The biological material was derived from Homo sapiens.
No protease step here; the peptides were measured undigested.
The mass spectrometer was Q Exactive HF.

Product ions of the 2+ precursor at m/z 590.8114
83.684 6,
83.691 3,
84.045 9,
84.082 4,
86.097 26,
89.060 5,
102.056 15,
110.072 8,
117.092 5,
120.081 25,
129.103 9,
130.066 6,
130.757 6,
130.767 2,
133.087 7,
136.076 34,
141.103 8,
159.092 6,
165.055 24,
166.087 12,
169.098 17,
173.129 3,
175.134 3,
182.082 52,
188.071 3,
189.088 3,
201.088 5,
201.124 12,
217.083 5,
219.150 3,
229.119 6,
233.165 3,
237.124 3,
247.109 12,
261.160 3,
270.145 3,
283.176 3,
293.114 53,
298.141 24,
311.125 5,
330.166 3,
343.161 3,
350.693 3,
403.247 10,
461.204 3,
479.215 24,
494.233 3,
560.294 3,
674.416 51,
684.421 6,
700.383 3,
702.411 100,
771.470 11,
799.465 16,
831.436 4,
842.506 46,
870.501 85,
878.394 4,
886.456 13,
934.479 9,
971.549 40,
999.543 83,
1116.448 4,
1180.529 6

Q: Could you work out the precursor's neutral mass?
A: 1179.608 Da, the result of (m/z minus 1.00728) times 2.

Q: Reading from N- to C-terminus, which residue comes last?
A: Y, that is, tyrosine.

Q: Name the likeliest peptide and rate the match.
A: FVRWLPAEY [99%]

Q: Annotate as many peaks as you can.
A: imm(E-18) = 84.05; imm(L/I) = 86.10; imm(E) = 102.06; imm(F) = 120.08; imm(Y) = 136.08; int(PA-28) = 141.10; imm(W) = 159.09; int(PA) = 169.10; y1 = 182.08; int(AE) = 201.09; a2 = 219.15; y2-18 = 293.11; int(PAE) = 298.14; y2 = 311.13; b3 = 403.25; y4-18 = 461.20; y4 = 479.22; a5 = 674.42; b5 = 702.41; a6 = 771.47; b6 = 799.47; a7 = 842.51; b7 = 870.50; y7 = 934.48; a8 = 971.55; b8 = 999.54

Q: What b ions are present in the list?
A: b3, b5, b6, b7 and b8.

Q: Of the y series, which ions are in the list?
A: y1, y2, y4 and y7.

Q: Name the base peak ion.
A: The m/z 702.411 peak is b5, meaning the first 5 residues (FVRWL), charge 1+.

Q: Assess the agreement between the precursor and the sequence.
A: The calculated m/z is 590.8111, so the error is +0.5 ppm.